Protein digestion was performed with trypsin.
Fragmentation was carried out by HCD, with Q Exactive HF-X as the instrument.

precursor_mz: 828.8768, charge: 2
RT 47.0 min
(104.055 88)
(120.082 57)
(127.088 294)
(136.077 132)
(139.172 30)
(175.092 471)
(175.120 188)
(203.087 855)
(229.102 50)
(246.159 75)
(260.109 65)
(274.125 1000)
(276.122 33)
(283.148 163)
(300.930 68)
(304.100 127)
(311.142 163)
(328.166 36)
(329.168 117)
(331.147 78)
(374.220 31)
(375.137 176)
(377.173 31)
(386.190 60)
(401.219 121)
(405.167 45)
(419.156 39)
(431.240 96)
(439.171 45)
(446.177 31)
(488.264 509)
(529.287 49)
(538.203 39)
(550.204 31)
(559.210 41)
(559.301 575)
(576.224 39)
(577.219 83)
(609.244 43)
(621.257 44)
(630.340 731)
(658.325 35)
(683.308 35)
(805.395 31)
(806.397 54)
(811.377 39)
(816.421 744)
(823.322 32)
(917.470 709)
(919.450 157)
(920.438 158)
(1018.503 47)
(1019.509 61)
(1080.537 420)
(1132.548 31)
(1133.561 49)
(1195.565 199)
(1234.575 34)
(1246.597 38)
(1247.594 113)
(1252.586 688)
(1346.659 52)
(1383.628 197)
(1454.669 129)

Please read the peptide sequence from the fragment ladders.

The precursor's neutral mass is 1655.739 Da, given m/z 828.8768 and charge 2+.

For the y series, read from the C-terminus and start from water plus a proton (19.018):
y1 175.120: +156.102 = R
y2 246.159: +71.039 = A
y3 374.220: +128.061 = Q
y4 431.240: +57.020 = G
y5 488.264: +57.024 = G
y6 559.301: +71.037 = A
y7 630.340: +71.039 = A
y8 816.421: +186.081 = W
y9 917.470: +101.049 = T
y10 1080.537: +163.067 = Y
y11 1195.565: +115.028 = D
y12 1252.586: +57.021 = G
y13 1383.628: +131.042 = M
y14 1454.669: +71.041 = A
Subtract the last y ion from the whole peptide (MH+): 202.08 = perhaps A + M, or C + V, or D + S, or T + T (order unknown)

b-ion ladder, read starting at the N-terminus, from a single proton (1.007):
b2 203.087: +202.080 = perhaps A + M, or C + V, or T + T (order unknown)
b3 274.125: +71.038 = A
b4 405.167: +131.042 = M
b6 577.219: +172.052 = perhaps D + G (order unknown)

Reading, N- to C-terminus: <gap 202.080>AMGDYTWAAGGQAR (unresolved stretches are given as masses).

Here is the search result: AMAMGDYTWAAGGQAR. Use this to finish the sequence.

Gap 202.080 -> AM (202.078)
Whole peptide: calculated 1655.718 Da, measured 1655.739.

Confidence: 99%
Fragment ions: 175.12 = y1, 246.16 = y2, 374.22 = y3, 431.24 = y4, 488.26 = y5, 559.30 = y6, 630.34 = y7, 816.42 = y8, 917.47 = y9, 1080.54 = y10, 1195.57 = y11, 1252.59 = y12, 1383.63 = y13, 1454.67 = y14, 203.09 = b2, 274.13 = b3, 405.17 = b4, 577.22 = b6, 1234.58 = y12-H2O, 683.31 = y13-H2O^2, 559.21 = b6-H2O, 823.32 = b8-H2O, 175.09 = a2, 377.17 = a4, 260.11 = internal AMG, 304.10 = internal MGD, 375.14 = internal AMGD, 386.19 = internal WAAG, 104.06 = Imm-M, 136.08 = Imm-Y